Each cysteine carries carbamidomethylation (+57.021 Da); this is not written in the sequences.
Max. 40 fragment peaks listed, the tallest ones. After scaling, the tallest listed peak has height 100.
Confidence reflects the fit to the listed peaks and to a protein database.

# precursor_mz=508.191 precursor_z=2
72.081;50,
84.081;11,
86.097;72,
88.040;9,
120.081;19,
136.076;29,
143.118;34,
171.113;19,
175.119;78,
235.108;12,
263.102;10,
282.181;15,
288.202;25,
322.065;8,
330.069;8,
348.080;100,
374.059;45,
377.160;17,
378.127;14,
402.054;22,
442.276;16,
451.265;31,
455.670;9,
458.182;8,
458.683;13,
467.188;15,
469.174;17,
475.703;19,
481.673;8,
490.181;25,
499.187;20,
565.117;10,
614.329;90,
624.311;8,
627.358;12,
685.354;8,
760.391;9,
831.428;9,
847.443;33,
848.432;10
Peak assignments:
- y1, 175.119
- y2, 288.202
- y3, 451.265
- y4, 614.329
- y5++, 377.160
- b3, 402.054
- b4, 565.117
- a1, 88.040
- a3, 374.059
- p-H2O++, 499.187
- Imm-L/I, 86.097
- Imm-Y, 136.076
Potential peptides:
1) DM[+15.9949]DYYLR with an aluminium ion in place of three protons (+23.958 Da) (unlocalised) (prob. 90%)

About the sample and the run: Taxonomy: Synechocystis sp. PCC 6803 substr. GT-S. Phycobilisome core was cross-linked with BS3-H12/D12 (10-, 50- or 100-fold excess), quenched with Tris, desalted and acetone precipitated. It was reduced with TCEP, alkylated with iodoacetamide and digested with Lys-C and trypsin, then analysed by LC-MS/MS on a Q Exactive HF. Conditions of this sample: treatment: BS3 chemical cross-linking. Cleaved with trypsin. Acquisition was done on Q Exactive HF.